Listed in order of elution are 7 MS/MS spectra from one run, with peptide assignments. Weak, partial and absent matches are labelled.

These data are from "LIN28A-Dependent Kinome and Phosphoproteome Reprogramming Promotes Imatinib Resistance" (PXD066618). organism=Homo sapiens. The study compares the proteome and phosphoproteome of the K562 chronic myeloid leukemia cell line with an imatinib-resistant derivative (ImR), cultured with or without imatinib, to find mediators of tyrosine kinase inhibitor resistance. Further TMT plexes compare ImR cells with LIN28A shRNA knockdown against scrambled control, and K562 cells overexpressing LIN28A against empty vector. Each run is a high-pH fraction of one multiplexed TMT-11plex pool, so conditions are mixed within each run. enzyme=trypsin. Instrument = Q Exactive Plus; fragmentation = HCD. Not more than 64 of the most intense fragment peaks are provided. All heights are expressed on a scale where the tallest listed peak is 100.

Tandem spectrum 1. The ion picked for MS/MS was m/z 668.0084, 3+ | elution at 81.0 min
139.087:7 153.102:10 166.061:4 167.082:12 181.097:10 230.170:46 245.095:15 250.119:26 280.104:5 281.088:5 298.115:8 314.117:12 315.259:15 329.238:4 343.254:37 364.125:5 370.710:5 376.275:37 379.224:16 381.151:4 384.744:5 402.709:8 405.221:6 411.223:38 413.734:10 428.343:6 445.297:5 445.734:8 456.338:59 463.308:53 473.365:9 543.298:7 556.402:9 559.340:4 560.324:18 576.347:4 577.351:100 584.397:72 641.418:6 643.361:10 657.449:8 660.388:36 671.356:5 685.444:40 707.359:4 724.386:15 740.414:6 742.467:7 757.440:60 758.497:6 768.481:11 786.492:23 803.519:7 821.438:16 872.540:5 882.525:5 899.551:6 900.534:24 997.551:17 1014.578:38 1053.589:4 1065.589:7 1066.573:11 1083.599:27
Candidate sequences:
#1 [TMT6plex]-LLQTTNNS[Phospho]PM[Oxidation]NSK[TMT6plex]	very strong, 99%
Theoretical neutral mass: 2001.0008 Da
Cleavages seen: 12 of 12
Fragment assignments:
139.087 7 ?
153.102 10 ?
166.061 4 ?
167.082 12 ?
181.097 10 ?
230.170 46 intact tag
245.095 15 PM[Oxidation] internal
250.119 26 ?
280.104 5 ?
281.088 5 ?
298.115 8 ?
314.117 12 ?
315.259 15 a1+
329.238 4 ?
343.254 37 b1+
364.125 5 ?
370.710 5 ?
376.275 37 y1+
379.224 16 y5-CH4SO++
381.151 4 ?
384.744 5 ?
402.709 8 y5-NH3++
405.221 6 ?
411.223 38 y5++
413.734 10 ?
428.343 6 a2+
445.297 5 y2-H2O+
445.734 8 y6-H3PO4++
456.338 59 b2+
463.308 53 y2+
473.365 9 ?
543.298 7 ?
556.402 9 a3+
559.340 4 y3-H2O+
560.324 18 y3-NH3+
576.347 4 ?
577.351 100 y3+
584.397 72 b3+
641.418 6 ?
643.361 10 ?
657.449 8 a4+
660.388 36 y4-CH4SO+
671.356 5 ?
685.444 40 b4+
707.359 4 y4-NH3+
724.386 15 y4+
740.414 6 ?
742.467 7 ?
757.440 60 y5-CH4SO+
758.497 6 a5+
768.481 11 b5-H2O+
786.492 23 b5+
803.519 7 ?
821.438 16 y5+
872.540 5 a6+
882.525 5 b6-H2O+
899.551 6 ?
900.534 24 b6+
997.551 17 b7-NH3+
1014.578 38 b7+
1053.589 4 ?
1065.589 7 ?
1066.573 11 ?
1083.599 27 b8-H3PO4+

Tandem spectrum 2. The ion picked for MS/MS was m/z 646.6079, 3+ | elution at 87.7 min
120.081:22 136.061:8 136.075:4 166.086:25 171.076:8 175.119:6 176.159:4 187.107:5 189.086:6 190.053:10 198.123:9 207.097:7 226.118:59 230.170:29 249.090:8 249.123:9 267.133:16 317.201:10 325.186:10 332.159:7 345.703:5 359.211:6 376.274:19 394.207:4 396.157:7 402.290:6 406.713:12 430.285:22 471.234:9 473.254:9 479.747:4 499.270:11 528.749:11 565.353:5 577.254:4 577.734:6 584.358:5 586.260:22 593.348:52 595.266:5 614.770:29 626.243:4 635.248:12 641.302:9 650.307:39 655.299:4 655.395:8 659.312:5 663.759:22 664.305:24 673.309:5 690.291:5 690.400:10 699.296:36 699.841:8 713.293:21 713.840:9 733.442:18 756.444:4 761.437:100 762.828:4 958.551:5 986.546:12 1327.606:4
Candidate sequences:
#1 [TMT6plex]-AGDRNS[Phospho]EDDGVVM[Oxidation]TF	very strong, 99%
Theoretical neutral mass: 1936.8077 Da
Cleavages seen: 8 of 14
Fragment assignments:
120.081 22 imm F
136.061 8 ?
136.075 4 ?
166.086 25 y1+
171.076 8 ?
175.119 6 ?
176.159 4 ?
187.107 5 ?
189.086 6 ?
190.053 10 ?
198.123 9 ?
207.097 7 ?
226.118 59 ?
230.170 29 intact tag
249.090 8 ?
249.123 9 y2-H2O+
267.133 16 y2+
317.201 10 ?
325.186 10 ?
332.159 7 ?
345.703 5 ?
359.211 6 ?
376.274 19 ?
394.207 4 ?
396.157 7 y3-H2O+
402.290 6 ?
406.713 12 b6-H3PO4++
430.285 22 ?
471.234 9 b7-H3PO4++
473.254 9 b3+
479.747 4 ?
499.270 11 ?
528.749 11 b8-H3PO4++
565.353 5 ?
577.254 4 ?
577.734 6 b8++
584.358 5 ?
586.260 22 b9-H3PO4++
593.348 52 ?
595.266 5 ?
614.770 29 b10-H3PO4++
626.243 4 b9-H2O++
635.248 12 b9++
641.302 9 ?
650.307 39 ?
655.299 4 ?
655.395 8 ?
659.312 5 ?
663.759 22 b10++
664.305 24 b11-H3PO4++
673.309 5 ?
690.291 5 ?
690.400 10 ?
699.296 36 ?
699.841 8 ?
713.293 21 b11++
713.840 9 b12-H3PO4++
733.442 18 ?
756.444 4 ?
761.437 100 ?
762.828 4 b12++
958.551 5 ?
986.546 12 ?
1327.606 4 b11-H3PO4+

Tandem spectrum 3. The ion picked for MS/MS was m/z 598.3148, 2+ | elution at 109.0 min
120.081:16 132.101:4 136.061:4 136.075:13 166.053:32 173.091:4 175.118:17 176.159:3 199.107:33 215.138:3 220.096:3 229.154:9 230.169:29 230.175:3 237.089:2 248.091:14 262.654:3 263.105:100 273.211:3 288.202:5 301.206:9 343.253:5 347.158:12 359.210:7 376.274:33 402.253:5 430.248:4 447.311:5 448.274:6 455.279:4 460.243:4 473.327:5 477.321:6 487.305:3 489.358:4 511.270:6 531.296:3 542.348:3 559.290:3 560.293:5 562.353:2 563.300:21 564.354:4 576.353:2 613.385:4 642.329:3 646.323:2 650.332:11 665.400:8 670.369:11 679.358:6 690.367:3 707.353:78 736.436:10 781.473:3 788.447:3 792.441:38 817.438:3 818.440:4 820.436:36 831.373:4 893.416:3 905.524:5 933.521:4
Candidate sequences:
#1 [TMT6plex]-AFDSGIIPM[Oxidation]	very strong, 99%
Theoretical neutral mass: 1194.6158 Da
Cleavages seen: 8 of 8
Fragment assignments:
120.081 16 imm F
132.101 4 ?
136.061 4 ?
136.075 13 ?
166.053 32 y1+
173.091 4 ?
175.118 17 ?
176.159 3 ?
199.107 33 y2-CH4SO+
215.138 3 ?
220.096 3 ?
229.154 9 ?
230.169 29 intact tag
230.175 3 ?
237.089 2 ?
248.091 14 ?
262.654 3 ?
263.105 100 y2+
273.211 3 a1+
288.202 5 ?
301.206 9 b1+
343.253 5 ?
347.158 12 ?
359.210 7 ?
376.274 33 ?
402.253 5 ?
430.248 4 ?
447.311 5 ?
448.274 6 b2+
455.279 4 ?
460.243 4 ?
473.327 5 ?
477.321 6 ?
487.305 3 ?
489.358 4 ?
511.270 6 ?
531.296 3 ?
542.348 3 ?
559.290 3 ?
560.293 5 ?
562.353 2 ?
563.300 21 b3+
564.354 4 ?
576.353 2 ?
613.385 4 ?
642.329 3 ?
646.323 2 ?
650.332 11 b4+
665.400 8 ?
670.369 11 ?
679.358 6 a5+
690.367 3 ?
707.353 78 b5+
736.436 10 ?
781.473 3 ?
788.447 3 ?
792.441 38 a6+
817.438 3 ?
818.440 4 ?
820.436 36 b6+
831.373 4 ?
893.416 3 ?
905.524 5 a7+
933.521 4 b7+

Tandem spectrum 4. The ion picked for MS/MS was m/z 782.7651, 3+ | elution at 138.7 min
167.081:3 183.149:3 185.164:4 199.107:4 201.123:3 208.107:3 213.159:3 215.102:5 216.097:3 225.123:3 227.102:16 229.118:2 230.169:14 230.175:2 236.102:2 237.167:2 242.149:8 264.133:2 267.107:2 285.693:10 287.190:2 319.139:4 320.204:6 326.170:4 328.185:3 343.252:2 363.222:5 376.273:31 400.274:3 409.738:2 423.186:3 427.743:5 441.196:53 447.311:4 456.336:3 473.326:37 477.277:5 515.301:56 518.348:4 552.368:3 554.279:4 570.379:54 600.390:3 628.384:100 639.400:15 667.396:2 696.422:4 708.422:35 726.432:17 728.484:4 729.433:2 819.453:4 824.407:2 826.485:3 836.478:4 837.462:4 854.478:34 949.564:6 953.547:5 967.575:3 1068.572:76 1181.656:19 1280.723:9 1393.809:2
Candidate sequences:
#1 [TMT6plex]-GLDIPEVDLVIQSS[Phospho]PPK[TMT6plex] selected as M+1	very strong, 98%
Theoretical neutral mass: 2344.2697 Da
Cleavages seen: 14 of 16
Fragment assignments:
167.081 3 ?
183.149 3 ?
185.164 4 LV-CO internal
199.107 4 PE-CO internal
201.123 3 LD-CO internal
208.107 3 ?
213.159 3 LV internal
215.102 5 VD internal
216.097 3 QS internal
225.123 3 ?
227.102 16 PE internal
229.118 2 LD internal
230.169 14 intact tag
230.175 2 ?
236.102 2 ?
237.167 2 y2++
242.149 8 IQ internal
264.133 2 ?
267.107 2 ?
285.693 10 y3++
287.190 2 b1+
319.139 4 ?
320.204 6 y4-H3PO4++
326.170 4 DIP internal
328.185 3 VDL internal
343.252 2 ?
363.222 5 ?
376.273 31 y1+
400.274 3 b2+
409.738 2 ?
423.186 3 ?
427.743 5 ?
441.196 53 PEVD internal
447.311 4 ?
456.336 3 ?
473.326 37 y2+
477.277 5 ?
515.301 56 b3+
518.348 4 ?
552.368 3 y3-H2O+
554.279 4 PEVDL internal
570.379 54 y3+
600.390 3 a4+
628.384 100 b4+
639.400 15 y4-H3PO4+
667.396 2 ?
696.422 4 ?
708.422 35 ?
726.432 17 y5-H3PO4+
728.484 4 ?
729.433 2 ?
819.453 4 ?
824.407 2 y5+
826.485 3 a6+
836.478 4 ?
837.462 4 ?
854.478 34 b6+
949.564 6 ?
953.547 5 b7+
967.575 3 y7-H3PO4+
1068.572 76 b8+
1181.656 19 b9+
1280.723 9 b10+
1393.809 2 b11+

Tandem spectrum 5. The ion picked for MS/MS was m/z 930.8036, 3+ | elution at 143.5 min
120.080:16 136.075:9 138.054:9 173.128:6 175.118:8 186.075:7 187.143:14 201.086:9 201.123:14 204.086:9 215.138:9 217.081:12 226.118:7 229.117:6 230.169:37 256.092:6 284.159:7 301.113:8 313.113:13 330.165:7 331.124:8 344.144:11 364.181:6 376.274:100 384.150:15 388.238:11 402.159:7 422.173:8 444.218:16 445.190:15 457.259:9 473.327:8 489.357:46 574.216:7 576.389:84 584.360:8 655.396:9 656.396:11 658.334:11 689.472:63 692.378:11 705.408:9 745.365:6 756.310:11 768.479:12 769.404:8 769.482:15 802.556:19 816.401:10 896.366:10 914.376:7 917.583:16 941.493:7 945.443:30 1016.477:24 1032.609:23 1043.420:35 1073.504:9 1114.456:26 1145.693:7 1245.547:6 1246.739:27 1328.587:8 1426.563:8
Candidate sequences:
#1 [TMT6plex]-SAS[Phospho]SNSAEAGGDTVTLDDILSLK[TMT6plex] selected as M+1	moderate, 75%
#2 [TMT6plex]-SASS[Phospho]NSAEAGGDTVTLDDILSLK[TMT6plex] selected as M+1	very weak, 25%
Fragment assignments for the first candidate:
120.080 16 ?
136.075 9 ?
138.054 9 ?
173.128 6 TV-CO internal
175.118 8 ?
186.075 7 ?
187.143 14 TL-CO internal
201.086 9 AE internal
201.123 14 TV internal
204.086 9 ?
215.138 9 TL internal
217.081 12 DT internal
226.118 7 ?
229.117 6 LD internal
230.169 37 intact tag
256.092 6 ?
284.159 7 ?
301.113 8 AGGD internal
313.113 13 ?
330.165 7 TLD internal
331.124 8 GGDT internal
344.144 11 LDD internal
364.181 6 ?
376.274 100 y1+
384.150 15 ?
388.238 11 b2+
402.159 7 NSAE internal
422.173 8 ?
444.218 16 ?
445.190 15 TLDD internal
457.259 9 b3-H3PO4+
473.327 8 ?
489.357 46 y2+
574.216 7 ?
576.389 84 y3+
584.360 8 ?
655.396 9 ?
656.396 11 ?
658.334 11 b5-H3PO4+
689.472 63 y4+
692.378 11 ?
705.408 9 ?
745.365 6 b6-H3PO4+
756.310 11 b5+
768.479 12 ?
769.404 8 ?
769.482 15 ?
802.556 19 y5+
816.401 10 b7-H3PO4+
896.366 10 b7-H2O+
914.376 7 b7+
917.583 16 y6+
941.493 7 ?
945.443 30 b8-H3PO4+
1016.477 24 b9-H3PO4+
1032.609 23 y7+
1043.420 35 b8+
1073.504 9 b10-H3PO4+
1114.456 26 b9+
1145.693 7 y8+
1245.547 6 b12-H3PO4+
1246.739 27 y9+
1328.587 8 ?
1426.563 8 b13-H2O+

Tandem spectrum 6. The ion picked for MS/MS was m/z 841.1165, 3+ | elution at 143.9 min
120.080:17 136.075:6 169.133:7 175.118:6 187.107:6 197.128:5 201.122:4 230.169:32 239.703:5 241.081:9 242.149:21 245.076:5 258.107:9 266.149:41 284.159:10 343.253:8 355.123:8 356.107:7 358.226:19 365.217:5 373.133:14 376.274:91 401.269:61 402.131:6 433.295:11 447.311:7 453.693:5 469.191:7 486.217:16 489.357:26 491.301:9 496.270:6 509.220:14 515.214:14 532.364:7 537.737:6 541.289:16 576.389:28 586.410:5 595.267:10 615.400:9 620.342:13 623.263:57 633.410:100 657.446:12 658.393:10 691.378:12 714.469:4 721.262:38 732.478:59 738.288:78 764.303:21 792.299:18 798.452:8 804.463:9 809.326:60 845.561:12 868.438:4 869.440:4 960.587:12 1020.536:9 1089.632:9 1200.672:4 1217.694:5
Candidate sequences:
#1 [TMT6plex]-QC[Trioxidation]NDAPVSVLQEDIVGSLK[TMT6plex]	strong, 90%
Theoretical neutral mass: 2520.3147 Da
Cleavages seen: 14 of 18
Fragment assignments:
120.080 17 ?
136.075 6 ?
169.133 7 PV-CO internal
175.118 6 ?
187.107 6 VS internal
197.128 5 PV internal
201.122 4 SL internal
230.169 32 intact tag
239.703 5 ?
241.081 9 ?
242.149 21 LQ internal
245.076 5 ED internal
258.107 9 QE internal
266.149 41 PVS-H2O internal
284.159 10 PVS internal
343.253 8 ?
355.123 8 QED-H2O internal
356.107 7 ?
358.226 19 b1+
365.217 5 ?
373.133 14 QED internal
376.274 91 y1+
401.269 61 ?
402.131 6 ?
433.295 11 ?
447.311 7 ?
453.693 5 ?
469.191 7 ?
486.217 16 LQED internal
489.357 26 y2+
491.301 9 ?
496.270 6 ?
509.220 14 b2+
515.214 14 ?
532.364 7 ?
537.737 6 ?
541.289 16 ?
576.389 28 y3+
586.410 5 ?
595.267 10 a3+
615.400 9 y4-H2O+
620.342 13 ?
623.263 57 b3+
633.410 100 y4+
657.446 12 ?
658.393 10 ?
691.378 12 ?
714.469 4 y5-H2O+
721.262 38 b4-NH3+
732.478 59 y5+
738.288 78 b4+
764.303 21 ?
792.299 18 b5-NH3+
798.452 8 ?
804.463 9 ?
809.326 60 b5+
845.561 12 y6+
868.438 4 ?
869.440 4 ?
960.587 12 y7+
1020.536 9 ?
1089.632 9 y8+
1200.672 4 ?
1217.694 5 y9+

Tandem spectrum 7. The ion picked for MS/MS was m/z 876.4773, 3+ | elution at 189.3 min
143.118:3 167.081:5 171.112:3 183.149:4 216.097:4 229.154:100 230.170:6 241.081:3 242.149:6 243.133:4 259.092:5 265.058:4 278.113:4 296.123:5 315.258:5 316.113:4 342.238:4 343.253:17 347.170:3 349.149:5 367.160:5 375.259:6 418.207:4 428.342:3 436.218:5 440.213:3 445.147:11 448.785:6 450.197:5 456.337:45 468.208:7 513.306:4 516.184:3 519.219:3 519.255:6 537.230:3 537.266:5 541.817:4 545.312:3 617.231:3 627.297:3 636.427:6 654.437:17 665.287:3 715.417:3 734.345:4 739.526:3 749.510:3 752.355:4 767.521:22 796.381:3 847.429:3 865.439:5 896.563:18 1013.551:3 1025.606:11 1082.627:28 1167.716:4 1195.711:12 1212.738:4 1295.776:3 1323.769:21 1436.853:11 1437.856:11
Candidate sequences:
#1 [TMT6plex]-IIPTLEEGLQLPS[Phospho]PTATSQLPL	moderate, 70%
#2 [TMT6plex]-IIPTLEEGLQLPSPTATS[Phospho]QLPL	very weak, 15%
#3 [TMT6plex]-IIPTLEEGLQLPSPTAT[Phospho]SQLPL	very weak, 10%
#4 [TMT6plex]-IIPTLEEGLQLPSPT[Phospho]ATSQLPL	very weak, 5%
Fragment assignments for the first candidate:
143.118 3 GL-CO internal
167.081 5 ?
171.112 3 GL internal
183.149 4 ?
216.097 4 SQ internal
229.154 100 y2+
230.170 6 intact tag
241.081 3 EE-H2O internal
242.149 6 LQ internal
243.133 4 LE internal
259.092 5 EE internal
265.058 4 PS[Phospho] internal
278.113 4 ?
296.123 5 ?
315.258 5 a1+
316.113 4 EEG internal
342.238 4 y3+
343.253 17 b1+
347.170 3 ?
349.149 5 ?
367.160 5 ?
375.259 6 ?
418.207 4 ?
428.342 3 a2+
436.218 5 ?
440.213 3 ?
445.147 11 ?
448.785 6 ?
450.197 5 ?
456.337 45 b2+
468.208 7 ?
513.306 4 ?
516.184 3 ?
519.219 3 ?
519.255 6 ?
537.230 3 ?
537.266 5 ?
541.817 4 ?
545.312 3 ?
617.231 3 ?
627.297 3 PTLEEG internal
636.427 6 b4-H2O+
654.437 17 b4+
665.287 3 ?
715.417 3 ?
734.345 4 ?
739.526 3 a5+
749.510 3 b5-H2O+
752.355 4 ?
767.521 22 b5+
796.381 3 ?
847.429 3 ?
865.439 5 ?
896.563 18 b6+
1013.551 3 ?
1025.606 11 b7+
1082.627 28 b8+
1167.716 4 a9+
1195.711 12 b9+
1212.738 4 ?
1295.776 3 a10+
1323.769 21 b10+
1436.853 11 b11+
1437.856 11 b11+ isotope